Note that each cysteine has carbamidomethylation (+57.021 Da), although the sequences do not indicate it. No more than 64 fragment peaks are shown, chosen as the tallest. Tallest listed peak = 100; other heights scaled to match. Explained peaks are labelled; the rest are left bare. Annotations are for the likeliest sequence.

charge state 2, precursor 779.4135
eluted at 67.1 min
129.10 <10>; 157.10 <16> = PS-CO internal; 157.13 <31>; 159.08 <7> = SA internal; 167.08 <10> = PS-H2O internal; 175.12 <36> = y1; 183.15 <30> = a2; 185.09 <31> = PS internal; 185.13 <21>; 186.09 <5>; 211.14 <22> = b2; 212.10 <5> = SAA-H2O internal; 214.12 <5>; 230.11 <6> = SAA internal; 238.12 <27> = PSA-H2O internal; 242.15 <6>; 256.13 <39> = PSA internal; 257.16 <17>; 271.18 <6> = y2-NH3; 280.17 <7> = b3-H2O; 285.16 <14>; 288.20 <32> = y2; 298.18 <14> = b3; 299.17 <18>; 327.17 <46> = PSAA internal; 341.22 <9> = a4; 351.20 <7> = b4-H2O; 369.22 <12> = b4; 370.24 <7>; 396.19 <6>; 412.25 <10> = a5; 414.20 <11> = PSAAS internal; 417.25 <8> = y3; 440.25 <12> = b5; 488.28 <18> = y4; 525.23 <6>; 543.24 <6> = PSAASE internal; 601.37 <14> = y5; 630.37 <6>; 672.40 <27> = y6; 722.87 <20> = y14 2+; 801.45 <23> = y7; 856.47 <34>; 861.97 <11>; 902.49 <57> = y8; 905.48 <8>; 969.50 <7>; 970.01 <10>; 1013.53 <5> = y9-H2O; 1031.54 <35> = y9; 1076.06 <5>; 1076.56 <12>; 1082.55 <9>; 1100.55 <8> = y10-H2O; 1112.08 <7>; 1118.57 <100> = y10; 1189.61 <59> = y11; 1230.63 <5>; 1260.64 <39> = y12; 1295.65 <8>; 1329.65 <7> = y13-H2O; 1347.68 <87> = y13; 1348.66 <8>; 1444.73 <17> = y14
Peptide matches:
1. IPSAASETEALAELR, near certain
Modifications: none
Formula: C66H112N18O25
Bond coverage: 14 of 14
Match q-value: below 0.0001
From protein: Glycine dehydrogenase (decarboxylating) (gcvP, A0AAJ5SK22)
Precursor neutral mass: 1556.812 Da
Order taken from the database: none
Further peaks fit a co-eluting peptide: IAGGVESPTVSPLRDPEWVAVR/3 at m/z 779.09, with b2 185.13, b3 242.15, b4 299.17, y5 630.37, y7 856.47

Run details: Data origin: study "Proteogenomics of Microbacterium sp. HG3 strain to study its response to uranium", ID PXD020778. The sample comes from Microbacterium sp. Recorded for this sample: strain: HG3. The protein sample was treated with trypsin for digestion. Spectra from Q Exactive HF.